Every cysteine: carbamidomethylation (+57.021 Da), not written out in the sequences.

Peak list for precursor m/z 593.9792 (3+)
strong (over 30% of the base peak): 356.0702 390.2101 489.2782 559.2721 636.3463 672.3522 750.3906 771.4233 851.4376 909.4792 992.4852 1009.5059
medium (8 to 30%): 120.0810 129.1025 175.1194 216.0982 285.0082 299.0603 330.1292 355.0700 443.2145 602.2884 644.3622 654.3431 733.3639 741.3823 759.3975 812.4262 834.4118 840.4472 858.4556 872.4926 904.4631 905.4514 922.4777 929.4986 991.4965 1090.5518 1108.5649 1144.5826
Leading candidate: TKDDVIVSATNFVSQR 98%
Mods: none
Calculated monoisotopic mass: 1778.9163 Da
Mass error: -0.3 ppm
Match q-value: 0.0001
Residues whose order the peaks leave open: T1-V5, S14-Q15
Fragment assignments: y1 at 175.1194; y3 at 390.2101; y4 at 489.2782; y5 at 636.3463; y6 at 750.3906; y7 at 851.4376; y8 at 922.4777; y9 at 1009.5059; y10 at 1108.5649; b5 at 559.2721; b6 at 672.3522; b7 at 771.4233; b8 at 858.4556; b9 at 929.4986; b11 at 1144.5826; y6-NH3 at 733.3639; y7-NH3 at 834.4118; y8-H2O at 904.4631; y8-NH3 at 905.4514; y9-H2O at 991.4965; y9-NH3 at 992.4852; b6-H2O at 654.3431; b8-H2O at 840.4472; a6 at 644.3622; int(TN) at 216.0982; int(DDV) at 330.1292; int(DDVI) at 443.2145; immonium F at 120.0810

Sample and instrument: Species listed for the study: Spodoptera frugiperda and Trichoplusia ni. Experimental condition: strain: High Five; material: cells; extract: tryptic peptides, high pH reversed-phase prefractionated; method: MaxQuant Andromeda peak list, HCD FTMS. Proteins were digested with trypsin. Charge deconvolution was applied to those fragments whose charge was readable.